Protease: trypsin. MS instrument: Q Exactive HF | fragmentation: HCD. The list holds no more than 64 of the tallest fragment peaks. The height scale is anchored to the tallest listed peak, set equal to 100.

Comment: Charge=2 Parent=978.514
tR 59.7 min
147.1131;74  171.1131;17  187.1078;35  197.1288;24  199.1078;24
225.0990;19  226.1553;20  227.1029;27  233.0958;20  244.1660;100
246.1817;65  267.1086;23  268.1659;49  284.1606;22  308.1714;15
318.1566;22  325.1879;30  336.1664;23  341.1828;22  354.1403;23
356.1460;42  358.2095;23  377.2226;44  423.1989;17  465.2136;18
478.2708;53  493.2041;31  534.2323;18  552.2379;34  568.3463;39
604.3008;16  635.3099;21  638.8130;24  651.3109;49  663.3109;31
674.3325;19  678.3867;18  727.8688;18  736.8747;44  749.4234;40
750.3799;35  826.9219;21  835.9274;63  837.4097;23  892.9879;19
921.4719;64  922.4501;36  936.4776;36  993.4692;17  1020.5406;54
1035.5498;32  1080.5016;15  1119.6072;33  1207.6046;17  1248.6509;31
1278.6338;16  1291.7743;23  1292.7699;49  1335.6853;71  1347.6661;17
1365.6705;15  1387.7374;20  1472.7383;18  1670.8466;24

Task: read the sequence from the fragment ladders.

Precursor record: m/z 978.514 | charge 2+ | neutral mass 1955.013 Da.

From a start of water plus a proton (19.018), the y ions read from the C-terminal end:
y1 147.1131: +128.0953 = K
y2 246.1817: +99.0686 = V
y3 377.2226: +131.0409 = M
y4 478.2708: +101.0482 = T
y6 678.3867: +200.1159 = possibly L/I + S, or T + V
y7 749.4234: +71.0367 = A
y9 921.4719: +172.0485 = possibly D + G
y10 1020.5406: +99.0687 = V
y11 1119.6072: +99.0666 = V
y12 1248.6509: +129.0437 = E
y13 1335.6853: +87.0344 = S
y14 1472.7383: +137.0530 = H
y16 1670.8466: +198.1083 = possibly P + T
Delta mass, final y ion to intact peptide (MH+): 285.17 = a stretch that the mass alone does not identify

Take a proton (1.007) as the start and read the b series from the N-terminus:
b2 187.1078: +186.1005 = possibly S + V
b ion 837.4097: +650.3019 = a stretch that the mass alone does not identify
b ion 936.4776: +99.0679 = V
b ion 1035.5498: +99.0722 = V
b ion 1207.6046: +172.0548 = possibly D + G
b ion 1278.6338: +71.0292 = A
b ion 1365.6705: +87.0367 = S

The complement of y 1670.8466 lies 99.07 from b 187.1078: V
The complement of y 478.2708 lies 113.09 from b 1365.6705: L/I

Putting the steps together: <186.1005>V<198.1083>HSEVV<172.0548>ASLTMVK. This is not a full sequence. Each L may be isoleucine.

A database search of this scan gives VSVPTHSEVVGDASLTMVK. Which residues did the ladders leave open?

Gap 186.1005 -> VS (186.100)
Gap 198.1083 -> PT (198.100)
Gap 172.0548 -> GD (172.048)
The whole peptide comes to 1955.003 Da, against 1955.013 measured.

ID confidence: near certain
Ion assignments: {"147.1131": "y_1", "1335.6853": "y_13", "246.1817": "y_2", "921.4719": "y_9", "835.9274": "y_16^2", "1020.5406": "y_10", "478.2708": "y_4", "651.3109": "int(PTHSEV)", "268.1659": "b_3-H2O", "377.2226": "y_3", "736.8747": "y_14^2", "749.4234": "y_7", "936.4776": "b_9", "187.1078": "b_2", "552.2379": "int(PTHSE)", "1119.6072": "y_11", "1035.5498": "b_10", "1248.6509": "y_12", "1670.8466": "y_16", "199.1078": "int(PT)", "197.1288": "int(VP)", "354.1403": "int(HSE)", "837.4097": "b_8", "336.1664": "int(PTH)", "318.1566": "int(PTH-H2O)", "284.1606": "int(SVP)", "826.9219": "y_16-H2O^2", "233.0958": "int(TM)", "674.3325": "b_14-H2O^2", "225.0990": "int(HS)", "1472.7383": "y_14", "678.3867": "y_6", "727.8688": "y_14-H2O^2", "1347.6661": "b_14-H2O", "423.1989": "int(PTHS)", "171.1131": "int(PT-CO)", "1207.6046": "b_12", "1278.6338": "b_13", "604.3008": "b_12^2", "1365.6705": "b_14"}